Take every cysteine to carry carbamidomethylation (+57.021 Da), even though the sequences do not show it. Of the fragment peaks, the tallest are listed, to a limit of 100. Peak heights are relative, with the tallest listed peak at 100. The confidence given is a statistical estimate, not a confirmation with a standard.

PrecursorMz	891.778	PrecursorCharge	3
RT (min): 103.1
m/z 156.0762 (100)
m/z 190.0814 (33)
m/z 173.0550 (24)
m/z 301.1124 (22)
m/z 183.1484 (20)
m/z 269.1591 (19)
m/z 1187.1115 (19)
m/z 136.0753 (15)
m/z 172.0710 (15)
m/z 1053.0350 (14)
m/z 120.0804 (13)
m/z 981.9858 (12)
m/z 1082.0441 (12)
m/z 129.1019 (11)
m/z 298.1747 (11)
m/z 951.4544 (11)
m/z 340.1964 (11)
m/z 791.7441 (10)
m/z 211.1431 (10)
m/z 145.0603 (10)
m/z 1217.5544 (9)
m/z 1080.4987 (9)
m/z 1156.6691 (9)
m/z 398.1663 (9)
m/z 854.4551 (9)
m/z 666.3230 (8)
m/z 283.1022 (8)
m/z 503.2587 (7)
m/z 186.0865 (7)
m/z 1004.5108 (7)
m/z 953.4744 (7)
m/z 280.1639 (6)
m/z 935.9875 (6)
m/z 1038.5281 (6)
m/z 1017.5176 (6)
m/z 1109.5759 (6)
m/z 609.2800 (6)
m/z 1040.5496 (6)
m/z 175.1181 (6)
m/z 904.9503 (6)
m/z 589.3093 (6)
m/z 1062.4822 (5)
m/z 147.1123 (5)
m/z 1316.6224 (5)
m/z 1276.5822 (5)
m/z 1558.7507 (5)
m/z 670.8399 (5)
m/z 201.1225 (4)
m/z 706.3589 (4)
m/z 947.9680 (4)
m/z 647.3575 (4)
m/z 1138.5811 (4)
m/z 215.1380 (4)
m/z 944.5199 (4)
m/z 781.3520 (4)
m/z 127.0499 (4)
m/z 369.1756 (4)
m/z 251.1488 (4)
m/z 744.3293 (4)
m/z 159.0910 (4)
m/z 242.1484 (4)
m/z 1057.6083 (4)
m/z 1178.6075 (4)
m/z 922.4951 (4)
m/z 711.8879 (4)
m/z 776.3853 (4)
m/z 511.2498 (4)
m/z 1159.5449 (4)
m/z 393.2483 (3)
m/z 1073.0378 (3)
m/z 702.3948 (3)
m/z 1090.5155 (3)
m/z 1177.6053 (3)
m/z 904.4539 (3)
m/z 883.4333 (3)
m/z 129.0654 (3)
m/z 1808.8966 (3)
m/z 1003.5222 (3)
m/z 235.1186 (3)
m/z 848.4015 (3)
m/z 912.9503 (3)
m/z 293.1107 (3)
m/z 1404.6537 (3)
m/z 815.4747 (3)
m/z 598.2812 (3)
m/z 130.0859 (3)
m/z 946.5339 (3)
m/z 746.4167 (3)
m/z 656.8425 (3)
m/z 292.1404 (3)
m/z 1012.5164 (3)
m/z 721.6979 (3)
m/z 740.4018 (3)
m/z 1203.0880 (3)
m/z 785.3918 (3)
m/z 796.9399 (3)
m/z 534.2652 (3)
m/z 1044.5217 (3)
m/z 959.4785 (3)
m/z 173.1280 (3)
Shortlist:
- DGQPLSLGPHIEIVHEGLDYYALH, probability 99%
Modifications: none
Formula: C122H181N31O37
Theoretical neutral mass: 2672.3235 Da
Backbone bonds with an ion: 19 of 23
Protein: Titin (Ttn, A2ASS6)
Location: 33619-33642
Precursor neutral mass: 2672.312 Da
Order not shown by the fragments: D1-G2, H10-I11, E12-I13, G17-L18
Labelled peaks:
mz,ion
156.0762,y1
269.1591,y2
340.1964,y3
503.2587,y4
666.3230,y5
781.3520,y6
951.4544,y8
1080.4987,y9
1217.5544,y10
609.2800,y10^2
1316.6224,y11
1558.7507,y13
1808.8966,y15
904.9503,y15^2
953.4744,y16^2
981.9858,y17^2
1038.5281,y18^2
1082.0441,y19^2
1138.5811,y20^2
1187.1115,y21^2
791.7441,y21^3
173.0550,b2
301.1124,b3
398.1663,b4
511.2498,b5
598.2812,b6
1004.5108,b19^2
1203.0880,b22^2
251.1488,y2-H2O
1062.4822,y9-H2O
1073.0378,y19-H2O^2
283.1022,b3-H2O
670.8399,b13-NH3^2
145.0603,a2
173.1280,internal LS-CO
183.1484,internal PL-CO
186.0865,internal GQ
201.1225,internal LS
211.1431,internal PL
235.1186,internal PH
280.1639,internal PLS-H2O
292.1404,internal GPH
298.1747,internal PLS
136.0753,imm. Y

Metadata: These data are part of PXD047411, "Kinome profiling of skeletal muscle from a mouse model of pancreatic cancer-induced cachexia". Sample origin: Mus musculus. Recorded for this sample: strain: C57BL/6J; material: quadriceps muscle; extract: multiplexed kinase inhibitor bead enrichment. The sample was digested using trypsin. These are HCD spectra acquired on Q Exactive HF.